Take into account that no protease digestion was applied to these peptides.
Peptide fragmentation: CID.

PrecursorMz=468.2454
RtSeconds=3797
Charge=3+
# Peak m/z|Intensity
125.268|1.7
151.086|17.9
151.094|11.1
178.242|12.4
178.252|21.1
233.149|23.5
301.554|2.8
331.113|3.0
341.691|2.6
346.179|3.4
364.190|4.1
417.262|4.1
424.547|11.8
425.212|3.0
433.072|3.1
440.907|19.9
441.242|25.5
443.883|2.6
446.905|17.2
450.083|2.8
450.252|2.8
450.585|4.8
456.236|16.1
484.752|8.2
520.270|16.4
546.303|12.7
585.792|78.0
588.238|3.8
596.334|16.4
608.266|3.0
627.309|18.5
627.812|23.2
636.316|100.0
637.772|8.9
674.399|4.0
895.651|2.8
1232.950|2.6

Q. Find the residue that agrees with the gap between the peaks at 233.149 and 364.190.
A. Peak-to-peak difference 131.041; matches methionine (M), residue mass 131.040.

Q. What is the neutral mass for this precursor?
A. Take the m/z, subtract 1.00728, multiply what remains by 3, and you get 1401.714 Da.

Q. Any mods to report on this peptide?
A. Yes. Modification entry: oxidation on M6.

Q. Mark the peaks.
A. y2 +TL 233.149, y3 +M 364.190, b3 +RIF 417.262, b4 +E 546.303, b5 +K 674.399, b7^2 +M[+15.9949]F 484.752, b8^2 +A 520.270, b9^2 +M 585.792, b10^2 +T 636.316, y3-H2O 346.179, b10-H2O^2 627.309, b10-H2O^2 isotope 627.812

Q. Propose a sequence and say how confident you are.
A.
  RIFEKM[+15.9949]FAMTL (confidence 99%)